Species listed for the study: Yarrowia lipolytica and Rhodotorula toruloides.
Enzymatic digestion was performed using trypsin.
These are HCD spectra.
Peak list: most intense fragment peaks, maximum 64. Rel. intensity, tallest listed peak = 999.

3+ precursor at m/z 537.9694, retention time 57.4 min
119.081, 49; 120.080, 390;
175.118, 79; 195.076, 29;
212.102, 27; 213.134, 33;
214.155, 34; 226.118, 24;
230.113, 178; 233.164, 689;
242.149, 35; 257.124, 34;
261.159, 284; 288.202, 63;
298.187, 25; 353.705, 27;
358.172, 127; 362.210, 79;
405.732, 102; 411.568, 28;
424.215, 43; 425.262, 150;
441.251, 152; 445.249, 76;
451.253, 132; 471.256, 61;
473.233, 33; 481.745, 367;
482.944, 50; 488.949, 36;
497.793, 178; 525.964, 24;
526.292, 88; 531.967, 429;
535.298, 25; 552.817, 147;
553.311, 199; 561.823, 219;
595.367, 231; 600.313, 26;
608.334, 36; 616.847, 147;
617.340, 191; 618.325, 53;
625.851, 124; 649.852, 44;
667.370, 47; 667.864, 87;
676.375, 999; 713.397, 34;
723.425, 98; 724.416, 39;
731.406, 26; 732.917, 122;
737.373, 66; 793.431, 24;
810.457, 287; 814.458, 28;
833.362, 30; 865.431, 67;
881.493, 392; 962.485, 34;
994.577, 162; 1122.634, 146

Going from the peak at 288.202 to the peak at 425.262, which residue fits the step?
A difference of 137.060 is observed; it matches histidine (H), residue mass 137.059.

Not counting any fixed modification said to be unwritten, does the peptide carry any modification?
No modification to report.

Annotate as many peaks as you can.
120.080 [immonium F], 175.118 [y(1)], 212.102 [internal TQ-H2O], 213.134 [y(3)(2+)], 214.155 [internal QI-CO], 230.113 [internal TQ], 233.164 [a(2)], 242.149 [internal QI], 257.124 [internal QQ], 261.159 [b(2)], 288.202 [y(2)], 298.187 [y(5)(2+)], 353.705 [y(6)-NH3(2+)], 358.172 [internal TQQ], 362.210 [b(3)], 405.732 [y(7)(2+)], 425.262 [y(3)], 441.251 [y(8)(2+)], 451.253 [y(12)(3+)], 471.256 [internal LTQQ], 488.949 [y(13)(3+)], 497.793 [y(9)(2+)], 531.967 [parent-H2O(3+)], 552.817 [y(10)-H2O(2+)], 553.311 [y(10)-NH3(2+)], 561.823 [y(10)(2+)], 595.367 [y(5)], 600.313 [b(5)-H2O], 616.847 [y(11)-H2O(2+)], 617.340 [y(11)-NH3(2+)], 618.325 [b(5)], 625.851 [y(11)(2+)], 667.370 [y(12)-H2O(2+)], 667.864 [y(12)-NH3(2+)], 676.375 [y(12)(2+)], 713.397 [b(6)-H2O], 723.425 [y(6)], 731.406 [b(6)], 732.917 [y(13)(2+)], 793.431 [y(7)-NH3], 810.457 [y(7)], 881.493 [y(8)], 994.577 [y(9)], 1122.634 [y(10)]

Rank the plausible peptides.
FLTQQIASQGIHIR (firm)